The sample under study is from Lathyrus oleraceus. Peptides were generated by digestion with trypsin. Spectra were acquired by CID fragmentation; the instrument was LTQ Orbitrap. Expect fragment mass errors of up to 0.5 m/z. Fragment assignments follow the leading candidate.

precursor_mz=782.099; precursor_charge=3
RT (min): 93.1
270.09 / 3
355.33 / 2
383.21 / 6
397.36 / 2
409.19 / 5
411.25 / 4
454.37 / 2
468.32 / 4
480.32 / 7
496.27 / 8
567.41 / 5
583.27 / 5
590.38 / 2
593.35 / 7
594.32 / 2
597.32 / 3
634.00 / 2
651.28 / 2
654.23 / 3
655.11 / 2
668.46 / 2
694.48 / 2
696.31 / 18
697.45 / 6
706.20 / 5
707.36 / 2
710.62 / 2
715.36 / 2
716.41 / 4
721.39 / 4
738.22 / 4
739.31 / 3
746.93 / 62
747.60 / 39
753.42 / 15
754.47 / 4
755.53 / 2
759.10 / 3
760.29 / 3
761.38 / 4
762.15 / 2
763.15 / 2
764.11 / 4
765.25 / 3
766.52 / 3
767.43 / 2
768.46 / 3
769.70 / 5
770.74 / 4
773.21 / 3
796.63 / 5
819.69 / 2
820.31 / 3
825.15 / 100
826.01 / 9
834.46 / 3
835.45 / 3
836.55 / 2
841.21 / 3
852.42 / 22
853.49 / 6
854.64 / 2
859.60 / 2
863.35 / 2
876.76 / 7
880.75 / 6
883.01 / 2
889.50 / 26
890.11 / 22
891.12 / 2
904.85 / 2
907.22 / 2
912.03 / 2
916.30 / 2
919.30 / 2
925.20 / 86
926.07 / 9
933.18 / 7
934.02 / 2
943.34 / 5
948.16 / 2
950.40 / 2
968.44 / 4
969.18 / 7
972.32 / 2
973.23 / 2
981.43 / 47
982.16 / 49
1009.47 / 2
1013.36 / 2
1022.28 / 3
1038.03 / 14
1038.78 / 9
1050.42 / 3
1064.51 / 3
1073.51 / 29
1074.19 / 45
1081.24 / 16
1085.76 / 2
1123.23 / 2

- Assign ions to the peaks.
  y(3) = 409.19, y(4) = 480.32, y(13)^2 = 746.93, y(15)^2 = 825.15, y(16)^2 = 889.50, y(17)^2 = 925.20, y(18)^2 = 981.43, y(19)^2 = 1038.03, y(20)^2 = 1073.51, b(3) = 270.09, b(4) = 383.21, b(5) = 496.27, b(6) = 567.41, b(7) = 696.31, b(8) = 753.42, b(9) = 852.42, b(7)+i = 697.45, b(8)+i = 754.47, b(9)+i = 853.49

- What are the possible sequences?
  VVAIIAEGVPESDTKELIAYAR
Confidence in the match: 99%
Could also be: none

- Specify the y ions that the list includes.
  y3, y4, y13, y15, y16, y17, y18, y19 and y20.

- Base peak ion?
  The peak at m/z 825.15 comes from y(15)^2, that is, the last 15 residues (GVPESDTKELIAYAR), charge 2+.

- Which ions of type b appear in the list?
  b3, b4, b5, b6, b7, b8 and b9.

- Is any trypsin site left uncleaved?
  1 skipped, after K15.